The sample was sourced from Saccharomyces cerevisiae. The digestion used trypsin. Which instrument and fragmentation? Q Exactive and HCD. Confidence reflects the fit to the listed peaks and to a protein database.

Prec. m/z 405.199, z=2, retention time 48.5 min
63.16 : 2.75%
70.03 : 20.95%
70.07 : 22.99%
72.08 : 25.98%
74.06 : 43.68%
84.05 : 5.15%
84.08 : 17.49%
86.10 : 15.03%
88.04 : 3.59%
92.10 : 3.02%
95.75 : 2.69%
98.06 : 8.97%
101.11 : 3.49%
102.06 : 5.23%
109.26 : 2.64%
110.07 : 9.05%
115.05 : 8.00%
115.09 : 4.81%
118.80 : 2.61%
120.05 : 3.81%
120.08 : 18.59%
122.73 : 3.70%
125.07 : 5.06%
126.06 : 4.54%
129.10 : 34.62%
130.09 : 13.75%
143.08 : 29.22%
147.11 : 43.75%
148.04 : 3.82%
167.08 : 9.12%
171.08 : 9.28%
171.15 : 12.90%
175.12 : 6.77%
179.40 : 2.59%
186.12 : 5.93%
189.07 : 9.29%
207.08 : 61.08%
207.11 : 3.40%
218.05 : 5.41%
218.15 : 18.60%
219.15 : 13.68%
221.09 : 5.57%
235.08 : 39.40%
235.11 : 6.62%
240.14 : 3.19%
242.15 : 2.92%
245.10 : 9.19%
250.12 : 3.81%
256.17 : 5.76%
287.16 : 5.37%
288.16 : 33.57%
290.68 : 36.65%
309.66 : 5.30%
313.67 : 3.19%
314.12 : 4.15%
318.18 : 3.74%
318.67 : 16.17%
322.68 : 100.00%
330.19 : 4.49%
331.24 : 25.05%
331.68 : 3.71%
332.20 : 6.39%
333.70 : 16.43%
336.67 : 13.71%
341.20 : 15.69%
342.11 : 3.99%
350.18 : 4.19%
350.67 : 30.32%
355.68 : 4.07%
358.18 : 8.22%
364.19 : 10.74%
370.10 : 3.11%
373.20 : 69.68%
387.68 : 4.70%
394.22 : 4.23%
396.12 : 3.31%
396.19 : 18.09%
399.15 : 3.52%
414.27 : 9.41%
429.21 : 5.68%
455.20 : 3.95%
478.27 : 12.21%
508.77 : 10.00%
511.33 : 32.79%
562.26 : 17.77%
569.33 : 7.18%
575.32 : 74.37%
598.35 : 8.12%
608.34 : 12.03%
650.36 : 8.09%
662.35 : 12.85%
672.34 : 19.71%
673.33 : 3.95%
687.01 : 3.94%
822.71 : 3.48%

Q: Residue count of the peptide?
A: 7 amino acid residues.

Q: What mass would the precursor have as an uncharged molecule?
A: Using (m/z − 1.00728) × 2, the mass is 808.383 Da.

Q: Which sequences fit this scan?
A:
- M(ox)SPM(ox)IAK [almost certain]

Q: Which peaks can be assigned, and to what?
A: P immonium 70.07 | K-NH3 immonium 84.08 | L/I immonium 86.10 | K immonium 101.11 | a1+ 120.05 | y1-H2O+ 129.10 | y1-NH3+ 130.09 | y1+ 147.11 | b2-CH4SO+ 171.08 | a2+ 207.08 | y2+ 218.15 | b2+ 235.08 | y5-CH4SO++ 256.17 | y5++ 288.16 | b3-H2O+ 314.12 | y6-H2O++ 322.68 | y3+ 331.24 | y6++ 331.68 | internal PM(ox)I 358.18 | precursor-CH4SO++ 373.20 | precursor-H2O++ 396.19 | y4-CH4SO+ 414.27 | internal PM(ox)IA 429.21 | y4+ 478.27 | y5-CH4SO+ 511.33 | y5+ 575.32 | y6-CH4SO+ 598.35 | y6+ 662.35

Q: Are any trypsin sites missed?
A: No missed cleavages.